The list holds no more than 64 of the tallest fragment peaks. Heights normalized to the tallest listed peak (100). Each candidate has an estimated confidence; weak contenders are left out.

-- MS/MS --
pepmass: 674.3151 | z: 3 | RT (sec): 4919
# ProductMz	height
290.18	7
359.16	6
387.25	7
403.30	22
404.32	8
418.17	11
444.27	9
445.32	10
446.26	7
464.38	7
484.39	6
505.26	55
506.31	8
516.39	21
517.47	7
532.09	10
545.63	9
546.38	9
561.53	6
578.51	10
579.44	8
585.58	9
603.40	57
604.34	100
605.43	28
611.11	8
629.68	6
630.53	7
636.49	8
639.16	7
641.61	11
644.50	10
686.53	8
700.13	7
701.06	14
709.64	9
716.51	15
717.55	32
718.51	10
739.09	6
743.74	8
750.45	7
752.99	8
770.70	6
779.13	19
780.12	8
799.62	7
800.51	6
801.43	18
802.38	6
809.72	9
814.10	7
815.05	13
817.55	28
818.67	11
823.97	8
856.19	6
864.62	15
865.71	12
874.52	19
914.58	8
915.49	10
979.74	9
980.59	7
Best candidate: DGGYAWEIKDFLVSQDR, carrying a sodium ion in place of a proton (+21.982 Da) at an undetermined site
P(correct): 0.90
Identified fragments: 604.34 = y5, 505.26 = y4, 717.55 = y6, 605.43 = y5 isotope, 801.43 = b7, 864.62 = y7, 815.05 = y13^2+, 418.17 = y3, 718.51 = y6 isotope, 979.74 = y8, 709.64 = b12^2+, 686.53 = y11^2+, 914.58 = b8, 506.31 = y4 isotope, 980.59 = y8 isotope, 290.18 = y2, 464.38 = b5

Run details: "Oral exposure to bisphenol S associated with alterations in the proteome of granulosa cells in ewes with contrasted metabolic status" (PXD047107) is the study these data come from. Species sampled: Ovis aries. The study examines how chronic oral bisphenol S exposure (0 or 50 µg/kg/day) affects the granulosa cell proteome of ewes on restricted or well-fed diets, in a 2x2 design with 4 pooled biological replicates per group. The protein sample was treated with trypsin for digestion. Tandem mass spectra were obtained on LTQ Orbitrap Velos. Expect fragment mass errors of up to 0.5 m/z.